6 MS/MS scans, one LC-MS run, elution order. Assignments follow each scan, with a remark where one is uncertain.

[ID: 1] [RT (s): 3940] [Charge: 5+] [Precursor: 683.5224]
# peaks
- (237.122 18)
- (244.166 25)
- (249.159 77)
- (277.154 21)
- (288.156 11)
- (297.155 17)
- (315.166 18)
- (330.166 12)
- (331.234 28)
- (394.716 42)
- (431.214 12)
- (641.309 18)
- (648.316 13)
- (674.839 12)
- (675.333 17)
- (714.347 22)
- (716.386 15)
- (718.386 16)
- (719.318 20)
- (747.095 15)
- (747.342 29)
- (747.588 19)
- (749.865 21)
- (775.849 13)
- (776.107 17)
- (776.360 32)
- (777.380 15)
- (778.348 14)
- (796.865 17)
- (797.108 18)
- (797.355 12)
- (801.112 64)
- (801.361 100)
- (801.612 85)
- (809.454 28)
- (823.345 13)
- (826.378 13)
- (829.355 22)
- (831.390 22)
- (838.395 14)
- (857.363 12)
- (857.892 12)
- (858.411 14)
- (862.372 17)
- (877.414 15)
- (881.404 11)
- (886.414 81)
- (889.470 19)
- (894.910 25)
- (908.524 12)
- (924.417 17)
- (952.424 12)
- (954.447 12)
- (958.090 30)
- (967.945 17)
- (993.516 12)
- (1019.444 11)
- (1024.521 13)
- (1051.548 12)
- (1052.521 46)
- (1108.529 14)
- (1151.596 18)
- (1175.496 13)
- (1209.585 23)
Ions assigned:
m/z 331.234: y3+
m/z 394.716: y7++
m/z 831.390: y15++
m/z 829.355: y21+++
m/z 862.372: y22+++
m/z 924.417: y23+++
m/z 958.090: y24+++
m/z 886.414: y8-NH3+
Likeliest peptide: LVTDLTK[+58.0055]VHTEC[+57.0215]C[+57.0215]HGDLLEC[+57.0215]ADDRADLAK (25%)
Precursor neutral mass: 3412.576 Da

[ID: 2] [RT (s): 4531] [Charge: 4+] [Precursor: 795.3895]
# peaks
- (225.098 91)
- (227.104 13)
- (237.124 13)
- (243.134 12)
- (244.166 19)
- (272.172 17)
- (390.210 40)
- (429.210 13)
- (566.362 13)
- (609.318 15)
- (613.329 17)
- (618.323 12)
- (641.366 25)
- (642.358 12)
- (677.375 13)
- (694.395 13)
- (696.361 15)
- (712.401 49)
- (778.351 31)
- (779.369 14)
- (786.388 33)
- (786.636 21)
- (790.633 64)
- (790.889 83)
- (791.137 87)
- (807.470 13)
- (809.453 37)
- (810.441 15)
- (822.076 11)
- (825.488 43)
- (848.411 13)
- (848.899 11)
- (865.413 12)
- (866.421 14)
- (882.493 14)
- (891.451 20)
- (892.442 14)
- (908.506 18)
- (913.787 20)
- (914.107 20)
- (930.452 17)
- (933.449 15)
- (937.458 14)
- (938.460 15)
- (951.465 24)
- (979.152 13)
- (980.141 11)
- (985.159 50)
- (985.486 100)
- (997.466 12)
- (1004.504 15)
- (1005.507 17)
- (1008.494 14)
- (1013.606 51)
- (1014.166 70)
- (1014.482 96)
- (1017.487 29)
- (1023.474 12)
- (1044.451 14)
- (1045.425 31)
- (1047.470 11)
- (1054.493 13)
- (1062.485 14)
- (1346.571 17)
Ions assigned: no ion series assigned
Likeliest peptide: unknown
Precursor neutral mass: 3177.529 Da

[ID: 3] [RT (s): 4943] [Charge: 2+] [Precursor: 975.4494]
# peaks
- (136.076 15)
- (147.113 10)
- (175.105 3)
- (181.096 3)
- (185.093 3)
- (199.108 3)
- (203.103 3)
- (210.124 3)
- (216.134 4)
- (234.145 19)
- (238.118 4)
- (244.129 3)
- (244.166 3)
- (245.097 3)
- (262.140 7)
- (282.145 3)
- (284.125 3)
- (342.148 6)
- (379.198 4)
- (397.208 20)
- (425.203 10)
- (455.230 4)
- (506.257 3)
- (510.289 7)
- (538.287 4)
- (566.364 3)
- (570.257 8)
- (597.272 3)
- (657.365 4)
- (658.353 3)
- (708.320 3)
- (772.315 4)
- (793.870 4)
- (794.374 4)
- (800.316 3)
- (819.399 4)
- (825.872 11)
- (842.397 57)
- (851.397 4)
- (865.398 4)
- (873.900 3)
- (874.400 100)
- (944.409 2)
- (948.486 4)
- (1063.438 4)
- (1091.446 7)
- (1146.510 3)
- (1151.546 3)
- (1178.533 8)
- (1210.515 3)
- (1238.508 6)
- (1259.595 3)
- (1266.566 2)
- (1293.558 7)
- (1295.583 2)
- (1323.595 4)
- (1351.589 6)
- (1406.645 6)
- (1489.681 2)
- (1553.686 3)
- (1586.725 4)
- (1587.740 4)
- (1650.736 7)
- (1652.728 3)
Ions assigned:
m/z 147.113: y1+
m/z 234.145: y2+
m/z 510.289: y4+
m/z 657.365: y5+
m/z 948.486: y8+
m/z 1178.533: y10+
m/z 1293.558: y11+
m/z 1406.645: y12+
m/z 1650.736: y14+
m/z 825.872: y14++
m/z 874.400: y15++
m/z 203.103: b2+
m/z 397.208: b4+
m/z 1553.686: b14+
m/z 216.134: y2-H2O+
m/z 1489.681: y13-CH4SO+
m/z 793.870: y14-CH4SO++
m/z 842.397: y15-CH4SO++
m/z 865.398: y15-H2O++
m/z 185.093: b2-H2O+
m/z 282.145: b3-H2O+
m/z 379.198: b4-H2O+
m/z 175.105: a2+
m/z 181.096: int. TP-H2O
m/z 199.108: int. TP
m/z 245.097: int. PM[+15.9949]
m/z 342.148: int. PPM[+15.9949]
m/z 455.230: int. PPM[+15.9949]L
m/z 570.257: int. PPM[+15.9949]LD
m/z 136.076: immonium Y
m/z 794.374: y14-CH4SO++ isotope
Likeliest peptide: TTPPM[+15.9949]LDS[+27.9949]DGSFFLYSK (85%)
Elemental formula: C88H128N18O30S | Precursor neutral mass: 1948.884 Da

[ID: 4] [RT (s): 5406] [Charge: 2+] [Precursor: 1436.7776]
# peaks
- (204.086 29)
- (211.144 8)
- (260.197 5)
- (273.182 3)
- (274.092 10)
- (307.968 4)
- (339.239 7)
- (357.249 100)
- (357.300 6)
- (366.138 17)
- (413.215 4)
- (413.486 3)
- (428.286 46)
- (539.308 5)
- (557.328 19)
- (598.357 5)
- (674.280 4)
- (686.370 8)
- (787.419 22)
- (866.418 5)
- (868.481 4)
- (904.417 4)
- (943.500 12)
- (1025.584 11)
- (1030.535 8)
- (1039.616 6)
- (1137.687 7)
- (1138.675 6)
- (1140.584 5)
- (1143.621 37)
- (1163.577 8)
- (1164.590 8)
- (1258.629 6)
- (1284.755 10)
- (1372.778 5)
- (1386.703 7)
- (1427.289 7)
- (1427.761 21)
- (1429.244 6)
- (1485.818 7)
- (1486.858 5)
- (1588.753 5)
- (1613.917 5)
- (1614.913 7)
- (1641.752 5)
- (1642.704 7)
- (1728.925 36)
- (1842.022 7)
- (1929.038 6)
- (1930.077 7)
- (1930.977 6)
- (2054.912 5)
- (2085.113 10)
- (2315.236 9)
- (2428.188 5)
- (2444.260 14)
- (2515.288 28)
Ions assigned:
m/z 260.197: y2+
m/z 357.249: y3+
m/z 428.286: y4+
m/z 557.328: y5+
m/z 686.370: y6+
m/z 787.419: y7+
m/z 943.500: y9+
m/z 1030.535: y10+
m/z 1143.621: y11+
m/z 1386.703: y14+
m/z 598.357: b6+
m/z 1039.616: b10+
m/z 1138.675: b11+
m/z 1372.778: b13+
m/z 339.239: y3-H2O+
m/z 868.481: y8-H2O+
m/z 2428.188: b24-NH3+
m/z 1427.761: precursor-H2O++
m/z 211.144: int. PL
Likeliest peptide: SVLGQLGITK[+42.0106]VFSNGADLSGVTEEAPLK (90%)
Elemental formula: C127H210N32O43 | Taxon: Homo sapiens | Precursor neutral mass: 2871.541 Da

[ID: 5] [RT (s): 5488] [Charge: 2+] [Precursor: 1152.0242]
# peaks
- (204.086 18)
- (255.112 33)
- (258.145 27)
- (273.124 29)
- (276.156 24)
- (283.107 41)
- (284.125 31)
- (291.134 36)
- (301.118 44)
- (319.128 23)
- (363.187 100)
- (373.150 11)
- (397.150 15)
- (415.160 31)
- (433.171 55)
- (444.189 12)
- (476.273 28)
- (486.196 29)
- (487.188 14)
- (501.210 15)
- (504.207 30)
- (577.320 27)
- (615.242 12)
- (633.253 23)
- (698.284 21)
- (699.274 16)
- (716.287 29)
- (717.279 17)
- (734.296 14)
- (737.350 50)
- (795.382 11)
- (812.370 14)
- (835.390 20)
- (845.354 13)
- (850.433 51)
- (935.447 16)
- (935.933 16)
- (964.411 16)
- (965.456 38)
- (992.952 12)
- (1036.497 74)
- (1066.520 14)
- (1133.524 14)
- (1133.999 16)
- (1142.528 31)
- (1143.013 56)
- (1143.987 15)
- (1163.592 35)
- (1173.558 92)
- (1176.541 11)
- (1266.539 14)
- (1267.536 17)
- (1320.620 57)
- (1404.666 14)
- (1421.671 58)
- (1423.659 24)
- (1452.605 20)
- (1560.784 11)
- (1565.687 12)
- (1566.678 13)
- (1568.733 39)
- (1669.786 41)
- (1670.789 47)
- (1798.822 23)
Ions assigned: no ion series assigned
Likeliest peptide: unknown
Precursor neutral mass: 2302.034 Da

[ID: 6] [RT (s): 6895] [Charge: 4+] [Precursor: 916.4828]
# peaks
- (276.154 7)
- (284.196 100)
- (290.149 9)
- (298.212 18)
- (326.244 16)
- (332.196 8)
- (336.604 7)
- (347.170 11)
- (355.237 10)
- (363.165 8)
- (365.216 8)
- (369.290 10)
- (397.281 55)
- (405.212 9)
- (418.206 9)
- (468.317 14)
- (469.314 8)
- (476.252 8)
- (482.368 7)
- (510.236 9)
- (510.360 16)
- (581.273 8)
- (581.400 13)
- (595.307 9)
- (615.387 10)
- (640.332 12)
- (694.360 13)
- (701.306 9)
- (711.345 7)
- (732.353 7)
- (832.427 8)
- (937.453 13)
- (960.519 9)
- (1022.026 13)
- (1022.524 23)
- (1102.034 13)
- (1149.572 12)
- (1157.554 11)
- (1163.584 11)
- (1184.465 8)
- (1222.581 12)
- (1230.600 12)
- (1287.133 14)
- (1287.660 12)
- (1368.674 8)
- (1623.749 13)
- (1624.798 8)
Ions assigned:
m/z 365.216: y3+
m/z 595.307: y5+
m/z 937.453: y8+
m/z 1022.524: y17++
m/z 1230.600: y20++
m/z 1287.133: y21++
m/z 1368.674: y22++
m/z 284.196: b3+
m/z 397.281: b4+
m/z 510.360: b5+
m/z 581.400: b6+
m/z 476.252: y4-H2O+
m/z 1157.554: y19-H2O++
m/z 1624.798: y27-H2O++
m/z 1163.584: b20-H2O++
m/z 482.368: a5+
m/z 290.149: int. AFA
m/z 298.212: int. LIA
m/z 326.244: int. LVL
m/z 332.196: int. IAF
m/z 347.170: int. FAQ
m/z 363.165: int. AQY
m/z 405.212: int. QYL
m/z 418.206: int. AFAQ
m/z 510.236: int. FAQY
Likeliest peptide: ALVLIAFAQYLQQC[+57.0215]PFEDHVK[+42.0106]LVNEVTEFAK (30%)
Precursor neutral mass: 3661.902 Da

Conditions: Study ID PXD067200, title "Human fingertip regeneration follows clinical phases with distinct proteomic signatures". The sample comes from Homo sapiens. Human fingertip amputations were treated with a silicone finger cap with a reservoir from which wound fluid was collected at regular intervals during regeneration. Wound fluid proteomes were profiled by gel-based LC-MS/MS to characterize four clinically defined regeneration phases (coagulation, hypergranulation, proliferation, epithelialization). Each wound fluid sample was separated on a gel and cut into several regions that were measured separately. Conditions of this sample: material: wound fluid; clinical group: fingertip amputation wound; treatment: silicone finger cap. The protein sample was treated with trypsin for digestion. Tandem mass spectra were obtained on Q Exactive HF.